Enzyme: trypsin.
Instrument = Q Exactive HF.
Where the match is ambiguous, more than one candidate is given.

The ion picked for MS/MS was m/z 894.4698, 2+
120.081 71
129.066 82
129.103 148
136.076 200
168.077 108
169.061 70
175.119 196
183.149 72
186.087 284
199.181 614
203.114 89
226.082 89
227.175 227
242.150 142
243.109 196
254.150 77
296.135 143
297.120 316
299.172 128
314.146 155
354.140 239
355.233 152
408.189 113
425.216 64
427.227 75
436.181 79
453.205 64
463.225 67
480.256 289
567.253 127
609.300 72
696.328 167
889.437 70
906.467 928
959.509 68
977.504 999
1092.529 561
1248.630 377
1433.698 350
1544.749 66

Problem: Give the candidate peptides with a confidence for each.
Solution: IIQGQGVDAPLSETGFR, very high, 99%

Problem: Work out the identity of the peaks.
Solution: 175.119 -> y_1, 480.256 -> y_4, 609.300 -> y_5, 696.328 -> y_6, 906.467 -> y_8, 977.504 -> y_9, 1092.529 -> y_10, 1248.630 -> y_12, 1433.698 -> y_14, 227.175 -> b_2, 355.233 -> b_3, 463.225 -> y_4-NH3, 889.437 -> y_8-NH3, 199.181 -> a_2, 186.087 -> internal-QG, 242.150 -> internal-IQ, 243.109 -> internal-GQG, 299.172 -> internal-IQG, 314.146 -> internal-QGQ, 427.227 -> internal-IQGQ, 120.081 -> Imm-F

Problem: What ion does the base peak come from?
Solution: Assignment for m/z 977.504: y_9, i.e. the last 9 residues (APLSETGFR), charge 1+.

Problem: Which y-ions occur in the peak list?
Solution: y1, y4, y5, y6, y8, y9, y10, y12 and y14.

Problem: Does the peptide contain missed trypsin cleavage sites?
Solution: None.

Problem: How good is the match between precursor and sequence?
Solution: The calculated m/z equals 894.4680; accordingly, the error equals +2.1 ppm.